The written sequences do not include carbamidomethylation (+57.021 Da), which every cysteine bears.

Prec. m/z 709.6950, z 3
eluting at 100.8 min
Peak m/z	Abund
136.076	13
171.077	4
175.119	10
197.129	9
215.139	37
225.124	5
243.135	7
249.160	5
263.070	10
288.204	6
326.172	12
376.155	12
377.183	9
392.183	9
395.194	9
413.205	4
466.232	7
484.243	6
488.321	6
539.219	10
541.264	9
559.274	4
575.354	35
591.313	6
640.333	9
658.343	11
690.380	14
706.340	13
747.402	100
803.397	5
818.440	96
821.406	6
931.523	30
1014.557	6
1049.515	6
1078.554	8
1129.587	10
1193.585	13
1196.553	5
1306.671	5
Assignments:
175.12 → y1
288.20 → y2
488.32 → y4
575.35 → y5
690.38 → y6
747.40 → y7
818.44 → y8
931.52 → y9
1078.55 → y10
1193.59 → y11
1306.67 → y12
243.14 → b2
559.27 → b6
658.34 → b7
821.41 → b8
1049.52 → b10
1196.55 → b11
1014.56 → y10-CH4SO
1129.59 → y11-CH4SO
225.12 → b2-H2O
326.17 → b3-H2O
413.21 → b4-H2O
484.24 → b5-H2O
541.26 → b6-H2O
640.33 → b7-H2O
803.40 → b8-H2O
215.14 → a2
263.07 → int(DM(ox))
376.16 → int(LDM(ox))
392.18 → int(YLD)
539.22 → int(YLDM(ox))
136.08 → imm Y
Proposed sequence: EITSAGVYLDM(ox)LAGDSSILR
Chance of being right: 99%
PTMs: oxidation on M11; Precursor mass error: +3.1 ppm; Intensity explained: 90%; Backbone bonds with an ion: 14 of 19; From protein: SLH domain-containing protein (KIW84_022914, A0A9D4YFH8); Organism: Pisum sativum

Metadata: Material from Lathyrus oleraceus was analysed. Experimental condition: material: chloroplast membrane fraction; extract: sucrose gradient membrane fraction, in-gel tryptic digest. Cleaved with trypsin. Spectra were acquired on Orbitrap Eclipse.